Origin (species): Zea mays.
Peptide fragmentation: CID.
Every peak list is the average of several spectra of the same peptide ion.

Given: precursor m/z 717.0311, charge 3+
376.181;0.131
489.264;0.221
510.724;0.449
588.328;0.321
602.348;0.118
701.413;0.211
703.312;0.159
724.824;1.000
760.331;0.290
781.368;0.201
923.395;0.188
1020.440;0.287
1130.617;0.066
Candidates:
* FDLLVLPPSFPYGGMENPR [90%]
PTMs: none
Chemical formula: C101H149N23O27S
Bond coverage: 8 of 18
Residues whose order the peaks leave open: F1-L3, P7-F10, G14-R19
Peak identities: 376.181 [b3], 489.264 [b4], 510.724 [y9 2+], 588.328 [b5], 701.413 [b6], 703.312 [y6], 724.824 [y13 2+], 760.331 [y7], 781.368 [y14 2+], 923.395 [y8], 1020.440 [y9]